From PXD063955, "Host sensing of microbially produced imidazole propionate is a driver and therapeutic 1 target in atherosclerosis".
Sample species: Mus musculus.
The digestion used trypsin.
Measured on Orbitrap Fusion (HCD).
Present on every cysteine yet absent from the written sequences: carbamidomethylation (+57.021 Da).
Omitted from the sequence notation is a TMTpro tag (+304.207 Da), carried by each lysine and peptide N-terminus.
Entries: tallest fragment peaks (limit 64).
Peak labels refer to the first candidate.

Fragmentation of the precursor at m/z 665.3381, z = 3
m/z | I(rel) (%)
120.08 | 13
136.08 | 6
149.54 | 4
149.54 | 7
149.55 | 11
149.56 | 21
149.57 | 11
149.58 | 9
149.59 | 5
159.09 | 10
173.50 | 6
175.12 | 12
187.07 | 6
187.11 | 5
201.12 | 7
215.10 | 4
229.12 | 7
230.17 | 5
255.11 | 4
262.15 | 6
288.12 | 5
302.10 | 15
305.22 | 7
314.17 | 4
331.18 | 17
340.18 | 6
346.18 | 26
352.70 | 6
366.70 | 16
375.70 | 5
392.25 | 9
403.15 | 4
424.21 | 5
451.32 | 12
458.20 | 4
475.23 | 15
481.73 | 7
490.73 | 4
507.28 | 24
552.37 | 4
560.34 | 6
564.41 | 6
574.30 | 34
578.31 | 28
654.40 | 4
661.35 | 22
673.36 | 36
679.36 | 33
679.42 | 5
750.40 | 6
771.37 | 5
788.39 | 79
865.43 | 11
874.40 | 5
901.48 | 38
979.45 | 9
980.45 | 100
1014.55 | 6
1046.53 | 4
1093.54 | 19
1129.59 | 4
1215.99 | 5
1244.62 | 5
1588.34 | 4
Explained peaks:
* 175.12 = y(1)
* 346.18 = y(3)
* 475.23 = y(4)
* 574.30 = y(5)
* 673.36 = y(6)
* 788.39 = y(7)
* 901.48 = y(8)
* 1014.55 = y(9)
* 1129.59 = y(10)
* 1244.62 = y(11)
* 392.25 = b(1)
* 507.28 = b(2)
* 578.31 = b(3)
* 679.36 = b(4)
* 750.40 = b(5)
* 865.43 = b(6)
* 980.45 = b(7)
* 1093.54 = b(8)
* 458.20 = y(4)-NH3
* 771.37 = y(7)-NH3
* 661.35 = b(4)-H2O
* 187.07 = internal DA
* 187.11 = internal DV-CO
* 201.12 = internal DL-CO
* 215.10 = internal DV
* 229.12 = internal DL
* 288.12 = internal DAT
* 302.10 = internal ADD
* 314.17 = internal DVV
* 403.15 = internal TADD
* 305.22 = cleaved tag
ID: SDATADDLIDVVEGNR
Probability correct: 99%
Next best: none in contention
Precursor mass error: +0.0 ppm
Share of listed intensity explained: 70%
Source protein: Developmentally-regulated GTP-binding protein 1 (Drg1, P32233)
Species: Mus musculus
Observed mass: 1992.992 Da
Order not fixed by the main ion series: G14-N15